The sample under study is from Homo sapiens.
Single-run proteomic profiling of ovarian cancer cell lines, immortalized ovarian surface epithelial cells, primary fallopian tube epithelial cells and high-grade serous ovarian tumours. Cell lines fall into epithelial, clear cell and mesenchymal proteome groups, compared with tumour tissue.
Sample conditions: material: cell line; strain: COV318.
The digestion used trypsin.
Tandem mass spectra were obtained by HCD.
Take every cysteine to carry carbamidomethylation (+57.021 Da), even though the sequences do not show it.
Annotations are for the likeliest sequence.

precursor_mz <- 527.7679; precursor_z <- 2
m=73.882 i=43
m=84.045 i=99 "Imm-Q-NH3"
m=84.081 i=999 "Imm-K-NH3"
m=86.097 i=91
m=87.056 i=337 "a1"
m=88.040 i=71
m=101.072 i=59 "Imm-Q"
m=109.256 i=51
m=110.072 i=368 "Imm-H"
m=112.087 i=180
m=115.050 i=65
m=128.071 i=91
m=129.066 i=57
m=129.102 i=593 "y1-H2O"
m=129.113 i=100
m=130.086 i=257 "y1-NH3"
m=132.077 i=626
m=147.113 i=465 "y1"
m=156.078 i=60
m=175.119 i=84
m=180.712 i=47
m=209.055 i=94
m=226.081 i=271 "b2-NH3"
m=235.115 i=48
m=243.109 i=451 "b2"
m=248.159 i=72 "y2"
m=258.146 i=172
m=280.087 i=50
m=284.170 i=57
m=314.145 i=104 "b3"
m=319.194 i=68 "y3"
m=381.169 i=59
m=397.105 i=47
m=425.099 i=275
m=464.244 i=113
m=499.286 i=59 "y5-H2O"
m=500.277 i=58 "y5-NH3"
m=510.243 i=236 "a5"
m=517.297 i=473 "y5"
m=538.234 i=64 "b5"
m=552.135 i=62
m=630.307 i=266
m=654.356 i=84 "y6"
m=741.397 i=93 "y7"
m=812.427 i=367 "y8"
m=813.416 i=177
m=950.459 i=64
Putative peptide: NQASHPTATK
Est. probability: 99%
PTMs: none | Theoretical neutral mass: 1053.5203 Da | Intensity explained: 65% | Cleavages seen: 7 of 9 | Neutral mass: 1053.521 Da | Order not fixed by the main ion series: N1-Q2, P6-T7